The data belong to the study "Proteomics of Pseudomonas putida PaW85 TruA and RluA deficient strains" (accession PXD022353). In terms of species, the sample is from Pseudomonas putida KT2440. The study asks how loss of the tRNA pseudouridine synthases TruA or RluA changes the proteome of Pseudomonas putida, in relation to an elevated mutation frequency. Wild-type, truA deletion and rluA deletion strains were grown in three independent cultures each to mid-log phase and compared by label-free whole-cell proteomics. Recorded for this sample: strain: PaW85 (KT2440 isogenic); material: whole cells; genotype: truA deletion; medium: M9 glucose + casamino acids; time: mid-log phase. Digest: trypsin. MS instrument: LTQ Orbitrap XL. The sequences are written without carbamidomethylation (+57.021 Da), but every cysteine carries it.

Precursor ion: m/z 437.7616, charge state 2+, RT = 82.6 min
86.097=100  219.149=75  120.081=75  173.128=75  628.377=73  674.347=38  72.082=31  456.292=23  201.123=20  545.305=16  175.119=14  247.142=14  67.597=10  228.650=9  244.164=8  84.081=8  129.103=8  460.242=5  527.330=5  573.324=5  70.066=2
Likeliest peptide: FVTAPIAR - 98%
Modifications: none
Monoisotopic mass: 873.5072 Da
Precursor mass error: +1.6 ppm
Explained intensity: 84%
Backbone bonds with an ion: 4 of 7
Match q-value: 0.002
Species: Pseudomonas putida
Neutral mass: 873.509 Da
Residues whose order the peaks leave open: F1-V2, P5-A7
Ion assignments:
86.097=100(imm. L/I)  219.149=75(a2)  120.081=75(imm. F)  173.128=75(int(VT-28))  628.377=73(y6)  674.347=38(unassigned)  72.082=31(imm. V)  456.292=23(y4)  201.123=20(int(VT))  545.305=16(unassigned)  175.119=14(y1)  247.142=14(b2)  67.597=10(unassigned)  228.650=9(y4^2)  244.164=8(unassigned)  84.081=8(unassigned)  129.103=8(unassigned)  460.242=5(unassigned)  527.330=5(y5)  573.324=5(unassigned)  70.066=2(imm. P)